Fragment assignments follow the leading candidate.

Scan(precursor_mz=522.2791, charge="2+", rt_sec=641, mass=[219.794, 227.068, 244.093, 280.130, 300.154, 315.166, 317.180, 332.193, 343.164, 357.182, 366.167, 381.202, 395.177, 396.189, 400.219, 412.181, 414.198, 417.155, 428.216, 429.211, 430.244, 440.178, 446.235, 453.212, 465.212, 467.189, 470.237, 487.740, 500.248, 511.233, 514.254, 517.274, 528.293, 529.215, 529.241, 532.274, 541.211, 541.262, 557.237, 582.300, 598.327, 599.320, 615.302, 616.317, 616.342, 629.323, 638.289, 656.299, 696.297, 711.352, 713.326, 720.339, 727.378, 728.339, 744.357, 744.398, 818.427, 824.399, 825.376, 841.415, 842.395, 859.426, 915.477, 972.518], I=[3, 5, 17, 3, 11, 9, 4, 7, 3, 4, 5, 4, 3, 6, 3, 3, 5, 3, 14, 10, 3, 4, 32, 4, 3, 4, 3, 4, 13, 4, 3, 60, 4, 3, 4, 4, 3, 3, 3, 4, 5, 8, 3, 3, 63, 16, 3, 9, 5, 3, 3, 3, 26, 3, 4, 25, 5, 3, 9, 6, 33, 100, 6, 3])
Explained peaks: 332.193 is y3+ +QGK, 446.235 is y4+ +N, 517.274 is y5+ +A, 616.342 is y6+ +V, 744.398 is y7+ +Q, 859.426 is y8+ +D, 972.518 is y9+ +I, 300.154 is b3+ +AID, 428.216 is b4+ +Q, 598.327 is b6+ +VA, 315.166 is y3-NH3+, 429.211 is y4-NH3+, 500.248 is y5-NH3+, 599.320 is y6-NH3+, 727.378 is y7-NH3+, 841.415 is y8-H2O+, 842.395 is y8-NH3+, 400.219 is a4+, 244.093 is int DQ, 343.164 is int DQV, 414.198 is int DQVA
Rank 1: AIDQVANQGK
Estimated probability: 0.99
Calculated monoisotopic mass: 1042.5407 Da | Mass error: +2.8 ppm | Cleavages seen: 7 of 9 | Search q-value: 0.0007

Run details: Sample: Adineta vaga. Conditions of this sample: material: whole animal soluble protein extract. The proteins underwent trypsin digestion. The peptides were measured on timsTOF Pro.